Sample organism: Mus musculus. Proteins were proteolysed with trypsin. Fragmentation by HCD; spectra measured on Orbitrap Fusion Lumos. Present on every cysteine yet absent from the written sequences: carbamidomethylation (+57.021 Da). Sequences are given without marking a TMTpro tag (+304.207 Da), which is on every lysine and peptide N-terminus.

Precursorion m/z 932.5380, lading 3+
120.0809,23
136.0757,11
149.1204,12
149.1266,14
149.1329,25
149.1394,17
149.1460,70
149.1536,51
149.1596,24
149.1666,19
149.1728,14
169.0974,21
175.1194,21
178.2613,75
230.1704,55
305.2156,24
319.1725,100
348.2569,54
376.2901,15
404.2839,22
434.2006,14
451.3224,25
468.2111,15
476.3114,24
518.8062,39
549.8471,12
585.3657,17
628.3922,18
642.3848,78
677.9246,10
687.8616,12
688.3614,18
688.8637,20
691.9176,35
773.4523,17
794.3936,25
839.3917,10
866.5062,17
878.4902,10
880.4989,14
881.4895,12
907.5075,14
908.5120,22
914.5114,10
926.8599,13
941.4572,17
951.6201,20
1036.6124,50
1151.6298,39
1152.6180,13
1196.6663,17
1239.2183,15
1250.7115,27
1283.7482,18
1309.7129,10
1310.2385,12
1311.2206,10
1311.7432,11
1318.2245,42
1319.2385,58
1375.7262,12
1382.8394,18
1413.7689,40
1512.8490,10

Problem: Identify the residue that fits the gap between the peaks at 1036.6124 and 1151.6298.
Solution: Gap 115.0174: aspartate (D), residue mass 115.0269.

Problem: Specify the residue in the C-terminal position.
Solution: R (arginine).

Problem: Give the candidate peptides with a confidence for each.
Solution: VKDFANVYVDAVKDSGR, 99%

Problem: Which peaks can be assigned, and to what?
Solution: 120.0809 Imm-F; 136.0757 Imm-Y; 175.1194 y1; 305.2156 tag ion; 319.1725 y3; 376.2901 a1; 404.2839 b1; 434.2006 y4; 476.3114 b3++; 518.8062 y7++; 549.8471 b4++; 585.3657 b5++; 642.3848 b6++; 691.9176 b7++; 773.4523 b8++; 866.5062 y5; 880.4989 b10++; 907.5075 b11-NH3++; 926.8599 prec-NH3+++; 951.6201 b3; 1036.6124 y7; 1151.6298 y8; 1196.6663 y16++; 1239.2183 b14++; 1250.7115 y9; 1283.7482 b6; 1382.8394 b7; 1413.7689 y10; 1512.8490 y11

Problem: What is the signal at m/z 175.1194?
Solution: m/z 175.1194 is labelled y1, which refers to the last residue (R), charge 1+.

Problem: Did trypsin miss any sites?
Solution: Cleavage did not occur after K2 and K13; the total is 2.